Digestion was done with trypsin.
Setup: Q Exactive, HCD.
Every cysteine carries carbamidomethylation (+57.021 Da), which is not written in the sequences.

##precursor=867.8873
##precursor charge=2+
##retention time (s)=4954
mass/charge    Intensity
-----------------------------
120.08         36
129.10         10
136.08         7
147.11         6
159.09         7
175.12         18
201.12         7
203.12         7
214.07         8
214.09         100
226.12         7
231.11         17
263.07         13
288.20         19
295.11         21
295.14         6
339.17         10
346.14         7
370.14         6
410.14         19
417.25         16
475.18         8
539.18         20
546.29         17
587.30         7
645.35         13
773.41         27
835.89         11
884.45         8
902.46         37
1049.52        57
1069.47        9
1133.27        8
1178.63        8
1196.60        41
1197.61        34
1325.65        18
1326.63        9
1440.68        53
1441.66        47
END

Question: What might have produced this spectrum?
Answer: FM(ox)DEFFEQVEEIR
Estimated confidence: 99%
Also possible: none

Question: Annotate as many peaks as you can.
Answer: 120.08 imm F, 175.12 y1, 231.11 b2-CH4SO, 263.07 internal M(ox)D, 288.20 y2, 295.11 b2, 295.14 internal FF, 346.14 b3-CH4SO, 410.14 b3, 417.25 y3, 539.18 b4, 546.29 y4, 645.35 y5, 773.41 y6, 835.89 parent-CH4SO++, 884.45 y7-H2O, 902.46 y7, 1049.52 y8, 1196.60 y9, 1325.65 y10, 1440.68 y11

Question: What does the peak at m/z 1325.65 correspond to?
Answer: m/z 1325.65: y10, the last 10 residues (EFFEQVEEIR), charge 1+.

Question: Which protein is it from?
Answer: Syntaxin-1A (Stx1a, O35526), residues 29 to 41; the same sequence is also encoded elsewhere (other genes: 1).

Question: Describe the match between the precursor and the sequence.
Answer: m/z (calc) = 867.8876; error = -0.4 ppm.

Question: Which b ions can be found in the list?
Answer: b2, b3 and b4.